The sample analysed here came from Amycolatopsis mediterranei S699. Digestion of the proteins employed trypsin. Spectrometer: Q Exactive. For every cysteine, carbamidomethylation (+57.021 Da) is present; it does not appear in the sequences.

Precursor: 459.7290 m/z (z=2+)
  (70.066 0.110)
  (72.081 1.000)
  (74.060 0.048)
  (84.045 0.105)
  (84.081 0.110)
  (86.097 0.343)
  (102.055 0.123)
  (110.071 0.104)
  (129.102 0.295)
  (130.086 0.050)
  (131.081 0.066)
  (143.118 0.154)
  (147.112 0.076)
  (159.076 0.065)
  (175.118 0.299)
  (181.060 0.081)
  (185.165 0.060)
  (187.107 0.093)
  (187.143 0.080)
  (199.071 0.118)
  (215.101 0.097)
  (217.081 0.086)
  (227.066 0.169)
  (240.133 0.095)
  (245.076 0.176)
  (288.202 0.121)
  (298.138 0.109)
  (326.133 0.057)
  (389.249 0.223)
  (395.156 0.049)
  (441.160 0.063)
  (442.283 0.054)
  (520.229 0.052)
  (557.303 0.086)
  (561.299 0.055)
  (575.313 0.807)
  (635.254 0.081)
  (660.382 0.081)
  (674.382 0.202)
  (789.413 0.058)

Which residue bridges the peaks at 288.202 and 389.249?
Here the gap is 101.047, a match for threonine (T) with its residue mass of 101.048.

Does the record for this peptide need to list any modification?
No modifications to list.

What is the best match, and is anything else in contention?
EDVDATIR, probability 99%

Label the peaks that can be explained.
175.118 y1; 288.202 y2; 389.249 y3; 575.313 y5; 674.382 y6; 789.413 y7; 245.076 b2; 557.303 y5-H2O; 227.066 b2-H2O; 326.133 b3-H2O; 441.160 b4-H2O; 102.055 a1; 217.081 a2; 187.107 internal DV-CO; 215.101 internal DV; 72.081 Imm-V; 74.060 Imm-T; 84.045 Imm-E-H2O; 86.097 Imm-L/I

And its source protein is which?
Acetolactate synthase (RAM_08560, A0A9R0NT73), residues 524 to 531.